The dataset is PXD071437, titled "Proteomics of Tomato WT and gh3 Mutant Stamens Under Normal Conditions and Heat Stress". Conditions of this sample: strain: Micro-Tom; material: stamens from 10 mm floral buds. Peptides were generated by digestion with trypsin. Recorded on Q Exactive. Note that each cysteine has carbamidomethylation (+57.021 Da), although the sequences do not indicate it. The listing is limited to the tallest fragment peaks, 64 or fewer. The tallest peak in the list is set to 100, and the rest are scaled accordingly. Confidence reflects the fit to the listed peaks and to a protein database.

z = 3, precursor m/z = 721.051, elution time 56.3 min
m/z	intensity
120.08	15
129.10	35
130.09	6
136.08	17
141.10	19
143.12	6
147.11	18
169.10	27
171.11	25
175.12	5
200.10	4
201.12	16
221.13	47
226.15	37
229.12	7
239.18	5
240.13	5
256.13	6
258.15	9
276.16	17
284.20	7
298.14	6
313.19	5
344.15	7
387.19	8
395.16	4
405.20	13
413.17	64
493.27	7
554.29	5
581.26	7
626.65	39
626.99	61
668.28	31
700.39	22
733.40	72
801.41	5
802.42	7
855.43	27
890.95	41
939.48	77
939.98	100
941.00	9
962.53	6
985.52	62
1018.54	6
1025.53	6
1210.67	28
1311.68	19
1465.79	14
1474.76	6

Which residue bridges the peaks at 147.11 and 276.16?
The gap comes to 129.05. The residue that fits is glutamate (E), residue mass 129.04.

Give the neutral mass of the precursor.
Evaluating 3 × (m/z − 1.00728) gives 2160.131 Da.

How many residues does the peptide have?
Residue count: 21.

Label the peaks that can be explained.
y1 +K 147.11
y2 +E 276.16
y3 +E 405.20
y6 +PVV 700.39
y9 +PST 985.52
y9++ 493.27
y11 +PK 1210.67
y14 +PAS 1465.79
y14++ 733.40
y16++ +ED 855.43
y17++ +A 890.95
y18++ +P 939.48
y18+++ 626.65
b2 +LG 171.11
b3 +L 284.20
y1-H2O 129.10
y1-NH3 130.09
y2-H2O 258.15
y3-H2O 387.19
a2 143.12
internal PA-CO 141.10
internal PA 169.10
internal VE-CO 201.12
internal PK 226.15
internal VE 229.12
internal PAS 256.13
internal PAE 298.14
internal SPK 313.19
internal PAED 413.17
internal PAEDPA 581.26
y18+++ iso1 626.99
y18++ iso1 939.98

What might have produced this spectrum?
LGLPAEDPASPKPSTPVVEEK
Probability correct: 0.99